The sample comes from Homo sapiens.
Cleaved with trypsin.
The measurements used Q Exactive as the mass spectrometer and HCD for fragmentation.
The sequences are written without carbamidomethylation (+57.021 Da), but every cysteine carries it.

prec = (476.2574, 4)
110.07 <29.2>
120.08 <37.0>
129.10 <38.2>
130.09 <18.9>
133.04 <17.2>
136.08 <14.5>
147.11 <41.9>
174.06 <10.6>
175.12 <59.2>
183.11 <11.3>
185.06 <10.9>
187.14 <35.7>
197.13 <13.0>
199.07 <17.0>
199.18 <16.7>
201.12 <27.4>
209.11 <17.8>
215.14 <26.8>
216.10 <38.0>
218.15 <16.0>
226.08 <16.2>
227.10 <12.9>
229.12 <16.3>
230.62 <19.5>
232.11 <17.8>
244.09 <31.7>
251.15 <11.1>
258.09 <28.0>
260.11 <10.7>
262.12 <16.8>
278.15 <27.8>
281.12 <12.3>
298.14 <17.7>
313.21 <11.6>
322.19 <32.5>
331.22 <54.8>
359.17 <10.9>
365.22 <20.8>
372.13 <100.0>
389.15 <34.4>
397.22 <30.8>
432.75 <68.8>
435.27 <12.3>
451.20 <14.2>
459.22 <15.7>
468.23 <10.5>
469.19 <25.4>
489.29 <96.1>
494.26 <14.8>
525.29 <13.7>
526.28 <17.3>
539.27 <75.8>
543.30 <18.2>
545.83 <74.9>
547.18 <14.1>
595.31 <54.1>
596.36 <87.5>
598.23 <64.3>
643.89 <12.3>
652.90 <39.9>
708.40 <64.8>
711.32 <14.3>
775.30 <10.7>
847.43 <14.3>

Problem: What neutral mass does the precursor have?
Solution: The neutral mass is 1901.000 Da, from (m/z − 1.00728) × 4.

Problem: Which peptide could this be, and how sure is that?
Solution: PCNPELTLIAHLPDRR
P(correct): 99%
Alternative assignments: none close

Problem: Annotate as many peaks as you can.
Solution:
110.07  Imm-H
133.04  Imm-C(cam)
175.12  y(1)
187.14  internal LT-CO
197.13  internal LT-H2O
209.11  internal AH
215.14  internal LT
227.10  internal PE
251.15  internal HL
258.09  b(2)
313.21  y(2)-H2O
322.19  internal IAH
331.22  y(2)
372.13  b(3)
432.75  y(7)²⁺
435.27  internal LIAH
469.19  b(4)
489.29  y(8)²⁺
525.29  y(4)-H2O
526.28  y(4)-NH3
543.30  y(4)
545.83  y(9)²⁺
596.36  y(10)²⁺
598.23  b(5)
643.89  y(11)-H2O²⁺
652.90  y(11)²⁺
711.32  b(6)

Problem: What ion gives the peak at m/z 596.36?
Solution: The ion y(10)²⁺ accounts for m/z 596.36: the last 10 residues (TLIAHLPDRR), charge 2+.

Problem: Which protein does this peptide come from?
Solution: Phosphoenolpyruvate carboxykinase, cytosolic [GTP] (PCK1, P35558), residues 211 to 226.

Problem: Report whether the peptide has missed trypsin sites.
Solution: 1 in total, after R15.